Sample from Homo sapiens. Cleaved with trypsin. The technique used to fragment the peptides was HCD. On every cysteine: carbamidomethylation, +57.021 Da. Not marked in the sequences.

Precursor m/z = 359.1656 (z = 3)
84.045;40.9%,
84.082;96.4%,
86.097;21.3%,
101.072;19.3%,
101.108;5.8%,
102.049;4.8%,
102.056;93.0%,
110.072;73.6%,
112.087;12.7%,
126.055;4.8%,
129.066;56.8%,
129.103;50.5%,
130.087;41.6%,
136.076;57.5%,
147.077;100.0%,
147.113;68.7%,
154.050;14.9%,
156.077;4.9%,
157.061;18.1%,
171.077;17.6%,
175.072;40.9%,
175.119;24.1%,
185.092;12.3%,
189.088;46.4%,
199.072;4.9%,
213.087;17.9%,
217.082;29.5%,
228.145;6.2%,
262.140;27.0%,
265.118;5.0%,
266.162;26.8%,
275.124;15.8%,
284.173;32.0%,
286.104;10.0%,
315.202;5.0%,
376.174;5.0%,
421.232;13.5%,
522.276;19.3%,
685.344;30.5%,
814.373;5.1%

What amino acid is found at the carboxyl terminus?
Lysine, K.

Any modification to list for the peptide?
No, there is none to report.

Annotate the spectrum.
* 147.113 = y1 +K
* 284.173 = y2 +H
* 421.232 = y3 +H
* 522.276 = y4 +T
* 685.344 = y5 +Y
* 175.072 = b2 +SS
* 129.103 = y1-H2O
* 130.087 = y1-NH3
* 266.162 = y2-H2O
* 157.061 = b2-H2O
* 147.077 = a2
* 189.088 = int. SE-CO
* 199.072 = int. SE-H2O
* 217.082 = int. SE
* 265.118 = int. YT
* 275.124 = int. HH
* 376.174 = int. THH
* 84.045 = imm. E-H2O
* 84.082 = imm. K-NH3
* 101.108 = imm. K
* 102.056 = imm. E
* 110.072 = imm. H
* 136.076 = imm. Y

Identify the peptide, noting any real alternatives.
  SSSEYTHHK 0.99

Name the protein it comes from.
Chromodomain-helicase-DNA-binding protein 1 (CHD1, O14646), residues 1645 to 1653.

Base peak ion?
The peak at m/z 147.077 is the ion a2, which here means the first 2 residues (SS), charge 1+, minus CO.

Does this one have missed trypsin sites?
It has none.

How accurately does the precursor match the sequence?
The deviation from the calculated m/z of 359.1650 is +1.8 ppm.